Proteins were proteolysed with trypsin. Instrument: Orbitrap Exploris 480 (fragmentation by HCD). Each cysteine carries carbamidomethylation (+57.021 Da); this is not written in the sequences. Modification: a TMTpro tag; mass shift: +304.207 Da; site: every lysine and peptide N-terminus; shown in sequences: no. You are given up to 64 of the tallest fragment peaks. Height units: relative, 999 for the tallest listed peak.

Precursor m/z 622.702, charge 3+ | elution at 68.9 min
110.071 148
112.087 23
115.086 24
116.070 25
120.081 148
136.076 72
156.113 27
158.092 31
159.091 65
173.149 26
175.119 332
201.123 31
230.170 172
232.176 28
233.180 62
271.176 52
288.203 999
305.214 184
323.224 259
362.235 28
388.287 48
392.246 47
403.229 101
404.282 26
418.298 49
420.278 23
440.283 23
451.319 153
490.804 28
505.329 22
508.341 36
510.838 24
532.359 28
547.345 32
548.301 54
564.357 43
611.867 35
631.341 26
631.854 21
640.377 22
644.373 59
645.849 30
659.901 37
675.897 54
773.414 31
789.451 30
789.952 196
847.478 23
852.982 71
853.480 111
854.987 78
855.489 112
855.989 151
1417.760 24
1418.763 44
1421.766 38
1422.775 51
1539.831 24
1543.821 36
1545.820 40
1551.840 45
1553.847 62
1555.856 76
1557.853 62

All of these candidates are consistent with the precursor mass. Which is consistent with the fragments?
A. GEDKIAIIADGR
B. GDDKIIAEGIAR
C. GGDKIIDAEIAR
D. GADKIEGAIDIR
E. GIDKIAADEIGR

Best fit: D

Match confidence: 0.99
Fragment matches: y1 (175.119), y2 (288.203), y3 (403.229), y6 (644.373), y7 (773.414), y9^2+ (659.901), b1 (362.235), b3 (548.301), b4^2+ (490.804), b5^2+ (547.345), b6^2+ (611.867), b7^2+ (640.377), b8^2+ (675.897), b10^2+ (789.952), y1-17 (158.092), y2-17 (271.176), immonium R-17 (112.087), whole tag (305.214)